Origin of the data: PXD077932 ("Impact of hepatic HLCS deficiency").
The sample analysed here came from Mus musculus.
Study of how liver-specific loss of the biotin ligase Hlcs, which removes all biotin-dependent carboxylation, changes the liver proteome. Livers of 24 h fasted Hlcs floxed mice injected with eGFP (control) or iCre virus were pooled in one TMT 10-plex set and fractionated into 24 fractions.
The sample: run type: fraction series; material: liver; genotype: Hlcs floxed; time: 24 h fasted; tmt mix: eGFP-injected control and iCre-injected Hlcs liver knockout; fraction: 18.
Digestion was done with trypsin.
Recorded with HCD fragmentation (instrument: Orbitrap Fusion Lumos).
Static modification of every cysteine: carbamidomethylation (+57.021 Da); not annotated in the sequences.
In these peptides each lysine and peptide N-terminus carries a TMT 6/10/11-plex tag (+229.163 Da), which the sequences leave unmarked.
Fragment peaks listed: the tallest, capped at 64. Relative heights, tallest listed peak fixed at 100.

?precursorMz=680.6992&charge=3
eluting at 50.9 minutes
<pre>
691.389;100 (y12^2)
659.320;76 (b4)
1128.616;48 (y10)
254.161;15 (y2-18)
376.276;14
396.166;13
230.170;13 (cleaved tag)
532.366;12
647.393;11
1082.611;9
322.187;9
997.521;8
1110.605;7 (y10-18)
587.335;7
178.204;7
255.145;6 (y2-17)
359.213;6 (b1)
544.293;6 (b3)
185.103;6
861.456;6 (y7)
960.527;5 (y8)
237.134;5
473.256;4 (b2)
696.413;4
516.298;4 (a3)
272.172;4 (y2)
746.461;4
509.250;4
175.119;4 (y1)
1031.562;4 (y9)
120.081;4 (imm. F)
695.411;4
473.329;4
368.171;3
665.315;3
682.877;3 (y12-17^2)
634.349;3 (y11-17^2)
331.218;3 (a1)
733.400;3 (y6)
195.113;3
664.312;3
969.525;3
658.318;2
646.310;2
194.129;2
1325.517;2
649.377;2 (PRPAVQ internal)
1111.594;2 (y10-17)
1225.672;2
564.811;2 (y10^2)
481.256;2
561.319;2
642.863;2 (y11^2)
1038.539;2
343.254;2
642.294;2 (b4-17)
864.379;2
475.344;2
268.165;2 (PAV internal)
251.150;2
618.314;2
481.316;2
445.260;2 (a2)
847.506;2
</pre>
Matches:
* ENADPRPAVQFSNLPR, 99%
Modifications: only the fixed ones
Elemental formula: C86[13C]4H143N26[15N]O27
Monoisotopic mass: 2039.0751 Da
Backbone bonds with an ion: 12 of 15
From protein: Protein DDI1 homolog 2 (Ddi2, A2ADY9)
Measured neutral mass: 2039.076 Da